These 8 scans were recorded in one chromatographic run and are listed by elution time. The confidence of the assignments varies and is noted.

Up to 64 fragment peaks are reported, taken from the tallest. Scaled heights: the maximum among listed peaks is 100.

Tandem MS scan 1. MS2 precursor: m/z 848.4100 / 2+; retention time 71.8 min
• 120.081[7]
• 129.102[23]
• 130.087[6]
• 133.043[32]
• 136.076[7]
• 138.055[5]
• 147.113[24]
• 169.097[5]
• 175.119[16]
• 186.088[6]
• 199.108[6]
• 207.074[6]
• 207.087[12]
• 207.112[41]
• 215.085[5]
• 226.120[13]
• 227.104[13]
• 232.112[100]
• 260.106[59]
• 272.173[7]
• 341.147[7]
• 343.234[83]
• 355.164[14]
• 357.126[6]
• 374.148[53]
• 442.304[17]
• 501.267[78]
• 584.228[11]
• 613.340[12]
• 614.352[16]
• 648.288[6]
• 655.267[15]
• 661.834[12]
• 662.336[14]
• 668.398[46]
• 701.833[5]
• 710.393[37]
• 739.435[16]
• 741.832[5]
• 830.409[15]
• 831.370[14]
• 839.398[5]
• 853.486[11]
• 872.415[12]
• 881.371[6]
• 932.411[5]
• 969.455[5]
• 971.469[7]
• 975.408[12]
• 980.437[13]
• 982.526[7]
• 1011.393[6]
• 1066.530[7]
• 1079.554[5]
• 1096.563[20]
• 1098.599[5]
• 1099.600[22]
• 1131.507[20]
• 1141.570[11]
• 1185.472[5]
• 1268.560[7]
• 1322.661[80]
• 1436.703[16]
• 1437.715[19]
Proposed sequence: C(+57.02)VNPENENAPEVPVK [99%]
Error: +7.1 ppm
Source protein: Plexin-A1 (PLXNA1, Q9UIW2)
Taxon: Homo sapiens
Explained peaks: 129.102: y1-H2O; 130.087: y1-NH3; 133.043: a1; 147.113: y1; 169.097: AP internal; 186.088: NA internal; 199.108: PE-CO internal; 227.104: PE internal; 232.112: a2; 260.106: b2; 341.147: NPE internal; 343.234: y3; 357.126: b3-NH3; 374.148: b3; 442.304: y4; 584.228: PENEN internal; 655.267: PENENA internal; 661.834: y12++; 662.336: y12++ M+1; 668.398: y6; 739.435: y7; 839.398: precursor-H2O++; 853.486: y8; 982.526: y9; 1011.393: b9-NH3; 1096.563: y10; 1322.661: y12; 1436.703: y13; 1437.715: y13 M+1

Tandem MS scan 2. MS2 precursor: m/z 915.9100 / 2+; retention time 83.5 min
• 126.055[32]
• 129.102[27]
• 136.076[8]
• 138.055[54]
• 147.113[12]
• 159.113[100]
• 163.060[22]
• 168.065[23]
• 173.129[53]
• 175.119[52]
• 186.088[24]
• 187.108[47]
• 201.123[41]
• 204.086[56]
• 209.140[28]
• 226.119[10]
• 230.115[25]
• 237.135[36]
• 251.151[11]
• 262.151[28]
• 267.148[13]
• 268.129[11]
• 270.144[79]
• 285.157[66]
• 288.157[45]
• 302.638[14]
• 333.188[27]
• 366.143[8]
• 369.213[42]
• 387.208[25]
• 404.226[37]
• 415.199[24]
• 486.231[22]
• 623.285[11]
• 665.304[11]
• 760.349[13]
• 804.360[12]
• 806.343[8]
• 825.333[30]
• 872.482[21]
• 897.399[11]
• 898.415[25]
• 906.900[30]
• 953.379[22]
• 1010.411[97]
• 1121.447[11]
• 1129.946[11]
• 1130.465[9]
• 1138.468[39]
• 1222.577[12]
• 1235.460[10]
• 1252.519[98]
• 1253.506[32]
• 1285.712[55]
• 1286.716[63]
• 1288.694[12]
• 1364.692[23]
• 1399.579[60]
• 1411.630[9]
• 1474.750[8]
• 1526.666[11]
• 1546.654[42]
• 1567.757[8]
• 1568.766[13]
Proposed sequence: QGVFFNQGQC(+57.02)C(+57.02)TAASR [99%]
Error: +6.4 ppm
Source protein: Retinaldehyde dehydrogenase 3 (ALDH1A3, P47895)
Taxon: Homo sapiens
Explained peaks: 175.119: y1; 186.088: b2; 230.115: AAS internal; 262.151: y2; 267.148: b3-H2O; 268.129: b3-NH3; 285.157: b3; 333.188: y3; 404.226: y4; 415.199: b4-NH3; 665.304: y6; 804.360: b7-NH3; 825.333: y7; 906.900: precursor-H2O++; 1010.411: y9; 1121.447: y10-NH3; 1138.468: y10; 1252.519: y11; 1399.579: y12; 1546.654: y13

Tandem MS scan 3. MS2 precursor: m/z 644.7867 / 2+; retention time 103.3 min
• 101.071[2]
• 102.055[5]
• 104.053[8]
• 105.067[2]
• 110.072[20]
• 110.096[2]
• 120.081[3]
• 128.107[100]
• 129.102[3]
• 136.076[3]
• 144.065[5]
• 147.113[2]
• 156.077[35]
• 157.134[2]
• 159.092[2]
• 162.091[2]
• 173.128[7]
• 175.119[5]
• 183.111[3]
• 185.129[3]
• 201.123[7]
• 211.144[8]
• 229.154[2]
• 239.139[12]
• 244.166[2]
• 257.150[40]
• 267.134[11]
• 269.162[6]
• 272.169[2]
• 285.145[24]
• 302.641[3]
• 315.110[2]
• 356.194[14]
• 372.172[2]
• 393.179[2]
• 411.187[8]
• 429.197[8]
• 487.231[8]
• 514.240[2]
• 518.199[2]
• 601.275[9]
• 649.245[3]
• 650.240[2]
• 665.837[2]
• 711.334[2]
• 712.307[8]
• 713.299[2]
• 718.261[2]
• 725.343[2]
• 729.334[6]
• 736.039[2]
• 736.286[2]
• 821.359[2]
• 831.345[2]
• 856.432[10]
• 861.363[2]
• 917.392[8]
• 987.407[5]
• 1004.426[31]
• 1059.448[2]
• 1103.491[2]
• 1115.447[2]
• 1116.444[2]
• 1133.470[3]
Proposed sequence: (+42.01)-LESGMQNMSIH [99%]
Error: +0.1 ppm
Source protein: Keratin, type II cytoskeletal 8 (KRT8, P05787)
Taxon: Homo sapiens
Explained peaks: 101.071: imm(Q); 102.055: imm(E); 104.053: imm(M); 110.072: imm(H); 128.107: a1; 156.077: y1; 173.128: SI-CO internal; 183.111: SI-H2O internal; 201.123: SI internal; 257.150: a2; 267.134: b2-H2O; 269.162: y2; 285.145: b2; 356.194: y3; 372.172: b3; 411.187: b4-H2O; 429.197: b4; 487.231: y4; 601.275: y5; 711.334: y6-H2O; 712.307: y6-NH3; 729.334: y6; 917.392: y8; 987.407: y9-NH3; 1004.426: y9; 1115.447: y10-H2O; 1116.444: y10-NH3; 1133.470: y10

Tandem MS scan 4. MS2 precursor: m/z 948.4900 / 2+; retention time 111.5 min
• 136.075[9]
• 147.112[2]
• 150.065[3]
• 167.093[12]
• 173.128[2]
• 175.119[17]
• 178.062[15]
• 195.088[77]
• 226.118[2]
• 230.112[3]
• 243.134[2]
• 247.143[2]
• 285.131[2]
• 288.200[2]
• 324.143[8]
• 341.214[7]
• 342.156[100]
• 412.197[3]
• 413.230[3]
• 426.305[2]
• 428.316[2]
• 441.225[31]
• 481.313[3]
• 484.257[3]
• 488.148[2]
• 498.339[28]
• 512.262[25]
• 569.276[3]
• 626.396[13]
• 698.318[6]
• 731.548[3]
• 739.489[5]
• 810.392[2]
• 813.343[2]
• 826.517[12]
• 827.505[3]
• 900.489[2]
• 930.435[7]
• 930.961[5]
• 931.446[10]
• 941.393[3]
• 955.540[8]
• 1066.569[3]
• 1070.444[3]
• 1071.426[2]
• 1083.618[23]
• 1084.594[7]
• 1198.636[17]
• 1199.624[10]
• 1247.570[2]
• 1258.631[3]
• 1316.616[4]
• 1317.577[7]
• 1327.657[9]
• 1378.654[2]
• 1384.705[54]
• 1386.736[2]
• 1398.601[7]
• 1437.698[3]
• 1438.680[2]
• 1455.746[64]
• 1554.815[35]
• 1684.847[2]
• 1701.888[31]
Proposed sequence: GHFVAGEDQESIQPLLR [99%]
Error: +6.2 ppm
Source protein: Proline dehydrogenase 1, mitochondrial (PRODH, O43272)
Taxon: Homo sapiens
Explained peaks: 167.093: a2; 175.119: y1; 195.088: b2; 226.118: QP internal; 247.143: FV internal; 288.200: y2; 324.143: b3-H2O; 342.156: b3; 413.230: a4; 441.225: b4; 481.313: y4-NH3; 498.339: y4; 512.262: b5; 569.276: b6; 626.396: y5; 698.318: b7; 739.489: y6; 813.343: b8; 826.517: y7; 941.393: b9; 955.540: y8; 1066.569: y9-NH3; 1070.444: b10; 1083.618: y9; 1198.636: y10; 1384.705: y12; 1398.601: b13; 1455.746: y13; 1554.815: y14; 1684.847: y15-NH3; 1701.888: y15

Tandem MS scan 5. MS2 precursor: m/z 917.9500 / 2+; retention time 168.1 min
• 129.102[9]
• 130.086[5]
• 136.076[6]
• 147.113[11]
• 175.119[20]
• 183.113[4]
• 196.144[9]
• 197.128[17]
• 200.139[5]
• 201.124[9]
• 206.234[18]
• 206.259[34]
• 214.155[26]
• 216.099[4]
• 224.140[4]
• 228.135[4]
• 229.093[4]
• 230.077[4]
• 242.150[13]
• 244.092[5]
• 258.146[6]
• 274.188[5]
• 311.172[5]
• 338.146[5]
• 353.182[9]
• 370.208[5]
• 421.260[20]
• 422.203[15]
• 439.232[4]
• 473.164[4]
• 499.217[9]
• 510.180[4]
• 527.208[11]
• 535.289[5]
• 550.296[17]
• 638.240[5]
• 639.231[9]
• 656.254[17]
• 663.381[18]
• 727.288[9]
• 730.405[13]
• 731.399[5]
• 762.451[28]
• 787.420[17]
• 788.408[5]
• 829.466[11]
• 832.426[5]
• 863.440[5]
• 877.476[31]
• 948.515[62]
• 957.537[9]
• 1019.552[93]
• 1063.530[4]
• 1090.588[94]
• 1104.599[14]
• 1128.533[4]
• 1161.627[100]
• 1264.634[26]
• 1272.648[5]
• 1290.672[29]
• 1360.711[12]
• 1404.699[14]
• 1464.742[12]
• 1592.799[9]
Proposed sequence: LSDNNEAAAADVLEFVR at M+1 [80%]; else LSDN(+0.98)NEAAAADVLEFVR [5%]
Source protein: Coatomer subunit beta (COPB1, P53618)
Taxon: Homo sapiens
Explained peaks (first sequence): 175.119: y1; 183.113: b2-H2O; 201.124: b2; 216.099: NE-CO internal; 229.093: NN internal; 230.077: DN internal; 244.092: NE internal; 274.188: y2; 421.260: y3; 473.164: DNNE internal; 527.208: b5-NH3; 550.296: y4; 656.254: b6-NH3; 663.381: y5; 727.288: b7-NH3; 762.451: y6; 877.476: y7; 948.515: y8; 1019.552: y9; 1090.588: y10; 1161.627: y11; 1272.648: y12-H2O; 1290.672: y12; 1404.699: y13

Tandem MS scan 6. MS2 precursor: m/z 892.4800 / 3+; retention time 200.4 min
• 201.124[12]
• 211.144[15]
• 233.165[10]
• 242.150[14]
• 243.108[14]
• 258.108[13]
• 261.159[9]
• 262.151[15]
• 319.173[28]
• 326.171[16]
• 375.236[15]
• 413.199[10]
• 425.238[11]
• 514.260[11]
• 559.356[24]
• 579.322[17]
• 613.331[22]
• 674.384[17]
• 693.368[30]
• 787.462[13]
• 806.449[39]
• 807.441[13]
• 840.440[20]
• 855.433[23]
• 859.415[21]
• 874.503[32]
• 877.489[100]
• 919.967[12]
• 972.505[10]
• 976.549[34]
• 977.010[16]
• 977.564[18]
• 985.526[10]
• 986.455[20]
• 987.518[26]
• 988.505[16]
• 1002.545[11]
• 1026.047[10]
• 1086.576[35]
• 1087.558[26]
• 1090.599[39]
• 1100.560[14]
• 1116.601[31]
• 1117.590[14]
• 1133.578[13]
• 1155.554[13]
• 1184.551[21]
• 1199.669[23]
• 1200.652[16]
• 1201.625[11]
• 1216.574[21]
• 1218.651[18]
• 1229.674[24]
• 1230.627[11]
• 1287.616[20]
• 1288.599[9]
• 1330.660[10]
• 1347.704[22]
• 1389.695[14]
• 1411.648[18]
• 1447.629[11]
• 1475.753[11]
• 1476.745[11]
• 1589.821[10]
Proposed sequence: VKPSLDEAFVIQEQNVALNFIGSR at M+1 [85%]
Source protein: DNA-directed RNA polymerase II subunit RPB2 (POLR2B, P30876)
Taxon: Homo sapiens
Explained peaks: 201.124: SL internal; 211.144: b2-NH3; 233.165: FI-CO internal; 242.150: IQ internal; 243.108: QN internal; 258.108: QE internal; 261.159: FI internal; 262.151: y2; 319.173: y3; 413.199: PSLD internal; 579.322: y5; 693.368: y6; 806.449: y7; 840.440: b8; 877.489: y8; 976.549: y9; 987.518: b9; 1086.576: b10; 1090.599: y10; 1199.669: b11; 1200.652: y11-H2O; 1201.625: y11-NH3; 1218.651: y11; 1330.660: y12-NH3; 1347.704: y12; 1475.753: y13; 1476.745: y13 M+1
Looks chimeric with: REDIVNQMTEAC(+57.02)LNQSLDALLSR [z=3] - 375.236: y3; 514.260: b4; 559.356: y5; 613.331: b5; 674.384: y6; 787.462: y7; 855.433: b7; 874.503: y8; 1116.601: y10; 1447.629: b12

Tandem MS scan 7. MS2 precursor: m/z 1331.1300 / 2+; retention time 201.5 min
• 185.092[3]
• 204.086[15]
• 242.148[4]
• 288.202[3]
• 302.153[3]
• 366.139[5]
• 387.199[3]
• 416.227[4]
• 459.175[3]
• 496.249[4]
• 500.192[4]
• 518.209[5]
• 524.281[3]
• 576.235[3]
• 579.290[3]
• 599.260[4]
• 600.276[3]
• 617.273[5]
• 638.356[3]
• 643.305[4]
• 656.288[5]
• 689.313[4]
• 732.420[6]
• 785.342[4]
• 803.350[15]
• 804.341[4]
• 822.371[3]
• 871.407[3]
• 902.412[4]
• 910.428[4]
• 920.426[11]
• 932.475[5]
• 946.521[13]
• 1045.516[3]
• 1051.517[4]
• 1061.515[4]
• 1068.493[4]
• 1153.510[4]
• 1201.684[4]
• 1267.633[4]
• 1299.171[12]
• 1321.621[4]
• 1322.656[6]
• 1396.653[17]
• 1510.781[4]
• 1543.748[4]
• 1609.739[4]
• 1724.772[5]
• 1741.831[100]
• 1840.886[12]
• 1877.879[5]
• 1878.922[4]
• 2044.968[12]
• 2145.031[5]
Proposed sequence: TGETEVGFVPTFGPC(+57.02)YLNLYGSPR [90%]
Error: -4.7 ppm
Source protein: Myoferlin (MYOF, Q9NZM1)
Taxon: Homo sapiens
Explained peaks: 185.092: SP internal; 416.227: y4; 500.192: b5-H2O; 518.209: b5; 579.290: y5; 599.260: b6-H2O; 617.273: b6; 656.288: b7-H2O; 803.350: b8-H2O; 871.407: y15++; 902.412: b9-H2O; 920.426: b9; 1321.621: y11-H2O; 1396.653: y12; 1543.748: y13; 1724.772: b16-H2O; 1741.831: y15; 1840.886: y16; 2044.968: y18

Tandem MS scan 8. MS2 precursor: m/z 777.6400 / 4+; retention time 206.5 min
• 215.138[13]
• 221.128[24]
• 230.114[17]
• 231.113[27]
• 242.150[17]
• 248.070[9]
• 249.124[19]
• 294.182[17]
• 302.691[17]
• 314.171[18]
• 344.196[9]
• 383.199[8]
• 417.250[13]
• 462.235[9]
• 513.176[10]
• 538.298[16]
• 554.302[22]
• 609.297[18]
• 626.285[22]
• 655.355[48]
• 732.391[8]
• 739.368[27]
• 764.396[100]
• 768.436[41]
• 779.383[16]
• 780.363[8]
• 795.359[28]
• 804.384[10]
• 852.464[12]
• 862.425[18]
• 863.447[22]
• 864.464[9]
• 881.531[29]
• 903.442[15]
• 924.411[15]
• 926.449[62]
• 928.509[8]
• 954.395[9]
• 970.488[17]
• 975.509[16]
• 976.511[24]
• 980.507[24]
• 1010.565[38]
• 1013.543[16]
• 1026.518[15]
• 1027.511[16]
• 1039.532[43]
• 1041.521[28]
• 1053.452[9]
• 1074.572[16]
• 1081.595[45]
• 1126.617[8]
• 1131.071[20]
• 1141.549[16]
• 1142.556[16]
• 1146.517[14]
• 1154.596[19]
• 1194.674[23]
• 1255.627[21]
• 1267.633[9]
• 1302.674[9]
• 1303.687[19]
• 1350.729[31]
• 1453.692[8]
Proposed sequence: LAESC(+57.02)ATLSQEQHSQELLAELLTHLER at M+1 [75%]
Explained peaks: 314.171: b3; 383.199: b4-H2O; 417.250: y3; 554.302: y4; 655.355: y5; 768.436: y6; 881.531: y7; 1010.565: y8; 1081.595: y9; 1131.071: y19++; 1194.674: y10

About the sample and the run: Organism: Homo sapiens. Sample conditions: strain: OVISE; material: cultured cells; genotype: ARID1A mutant with tet-inducible wild-type ARID1A; treatment: doxycycline (ARID1A induction); dose: 1 µg/ml; time: 96 h; medium: RPMI 1640 with 10% fetal calf serum. Fragmentation used: HCD.